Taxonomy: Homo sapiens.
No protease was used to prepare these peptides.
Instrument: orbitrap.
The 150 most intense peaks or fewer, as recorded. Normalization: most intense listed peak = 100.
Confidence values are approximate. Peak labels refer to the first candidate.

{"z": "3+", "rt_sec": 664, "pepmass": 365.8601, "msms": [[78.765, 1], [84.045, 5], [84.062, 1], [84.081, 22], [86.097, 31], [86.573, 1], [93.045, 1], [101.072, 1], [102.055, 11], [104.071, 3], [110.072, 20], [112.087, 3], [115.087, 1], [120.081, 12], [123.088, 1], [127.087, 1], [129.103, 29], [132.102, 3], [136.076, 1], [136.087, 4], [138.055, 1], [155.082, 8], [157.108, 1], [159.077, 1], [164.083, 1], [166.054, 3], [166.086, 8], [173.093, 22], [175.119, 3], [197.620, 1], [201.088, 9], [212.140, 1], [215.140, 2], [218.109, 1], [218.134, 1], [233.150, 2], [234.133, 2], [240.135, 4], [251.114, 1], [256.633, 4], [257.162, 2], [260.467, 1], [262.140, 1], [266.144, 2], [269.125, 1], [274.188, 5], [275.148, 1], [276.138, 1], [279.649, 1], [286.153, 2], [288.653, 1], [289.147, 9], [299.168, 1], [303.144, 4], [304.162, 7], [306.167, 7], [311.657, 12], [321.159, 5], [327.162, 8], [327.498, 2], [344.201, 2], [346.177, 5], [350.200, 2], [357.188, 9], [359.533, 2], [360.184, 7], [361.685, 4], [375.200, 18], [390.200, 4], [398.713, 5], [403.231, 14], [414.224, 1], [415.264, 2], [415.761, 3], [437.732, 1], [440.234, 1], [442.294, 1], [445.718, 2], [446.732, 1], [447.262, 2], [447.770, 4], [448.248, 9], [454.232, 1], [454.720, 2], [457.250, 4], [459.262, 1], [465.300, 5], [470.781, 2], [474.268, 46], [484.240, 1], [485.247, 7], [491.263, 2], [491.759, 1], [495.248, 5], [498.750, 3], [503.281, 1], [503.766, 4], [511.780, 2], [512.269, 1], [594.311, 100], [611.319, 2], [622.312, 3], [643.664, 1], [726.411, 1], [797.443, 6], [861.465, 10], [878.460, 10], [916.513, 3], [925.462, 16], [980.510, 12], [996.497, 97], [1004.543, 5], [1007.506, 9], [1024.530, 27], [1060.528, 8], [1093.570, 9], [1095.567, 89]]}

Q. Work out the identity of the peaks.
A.
y2: 274.188
y3: 403.231
y4: 474.268
y5²⁺: 306.167
y7²⁺: 448.248
y7³⁺: 299.168
y8: 1024.530
b2: 201.088
b3: 357.188
b4: 485.247
b5: 622.312
b5²⁺: 311.657
y2-NH3: 257.162
y6-NH3²⁺: 361.685
y7-NH3: 878.460
y8-NH3: 1007.506
y8-H2O²⁺: 503.766
b5-NH3²⁺: 303.144
a2: 173.093
a4: 457.250
a5: 594.311
prec-NH3³⁺: 360.184
prec: 1095.567
Imm-E-H2O: 84.045
Imm-Q: 101.072
Imm-E: 102.055
Imm-H: 110.072
Imm-R-NH3: 112.087

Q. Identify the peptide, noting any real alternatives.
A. AERQHAERV [99%]